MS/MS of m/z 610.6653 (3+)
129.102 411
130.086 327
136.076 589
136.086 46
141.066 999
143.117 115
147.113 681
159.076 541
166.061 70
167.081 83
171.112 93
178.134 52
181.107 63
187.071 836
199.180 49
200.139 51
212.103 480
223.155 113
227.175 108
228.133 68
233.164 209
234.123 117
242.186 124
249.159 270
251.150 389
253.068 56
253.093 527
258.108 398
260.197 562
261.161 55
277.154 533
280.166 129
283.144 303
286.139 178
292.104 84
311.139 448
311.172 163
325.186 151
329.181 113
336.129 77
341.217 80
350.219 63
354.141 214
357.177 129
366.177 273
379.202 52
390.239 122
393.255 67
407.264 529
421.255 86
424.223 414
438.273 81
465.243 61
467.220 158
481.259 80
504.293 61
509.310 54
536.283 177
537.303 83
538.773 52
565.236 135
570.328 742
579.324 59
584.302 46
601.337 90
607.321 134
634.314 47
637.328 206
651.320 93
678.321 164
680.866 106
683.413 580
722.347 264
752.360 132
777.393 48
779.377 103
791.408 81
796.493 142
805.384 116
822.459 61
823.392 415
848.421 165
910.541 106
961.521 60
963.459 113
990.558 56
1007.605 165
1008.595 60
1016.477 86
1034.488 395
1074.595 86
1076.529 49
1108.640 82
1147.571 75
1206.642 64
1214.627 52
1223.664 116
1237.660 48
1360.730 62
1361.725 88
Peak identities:
147.11  y1 +K
260.20  y2 +I
407.26  y3 +F
570.33  y4 +Y
683.41  y5 +L
796.49  y6 +I
910.54  y7 +N
1108.64  y9 +TP
1223.66  y10 +D
1360.73  y11 +H
680.87  y11^2
822.46  y14^2 +AVL
187.07  b2 +AD
258.11  b3 +A
357.18  b4 +V
607.32  b6 +LH
722.35  b7 +D
823.39  b8 +T
1034.49  b10 +PN
1147.57  b11 +I
129.10  y1-H2O
130.09  y1-NH3
242.19  y2-H2O
390.24  y3-NH3
277.15  y4-NH3^2
990.56  y8-NH3
1206.64  y10-NH3
805.38  b8-H2O
1016.48  b10-H2O
159.08  a2
329.18  a4
579.32  a6
143.12  int AV-CO
171.11  int AV
199.18  int IL-CO
200.14  int NI-CO
212.10  int PN
223.16  int LH-CO
227.18  int IL
228.13  int NI
233.16  int FI-CO
251.15  int LH
253.09  int HD
261.16  int FI
283.14  int YF-CO
286.14  int DAV
311.14  int YF
325.19  int PNI
336.13  int HDT-H2O
341.22  int NIL
350.22  int VLH
354.14  int HDT
366.18  int LHD
421.26  int AVLH
424.22  int LYF
438.27  int PNIL
465.24  int VLHD
537.30  int ILYF
601.34  int PNILY
136.08  imm. Y
1361.73  y11 iso1
Hits:
#1 ADAVLHDTPNILYFIK	near certain, 99%
Calculated monoisotopic mass: 1828.9723 Da | Mass error: +0.9 ppm | Share of listed intensity explained: 76% | Backbone bonds with an ion: 14 of 15 | Measured neutral mass: 1828.974 Da

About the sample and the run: Derived from Escherichia coli. For digestion, trypsin was used. The measurements used Q Exactive as the mass spectrometer and HCD for fragmentation.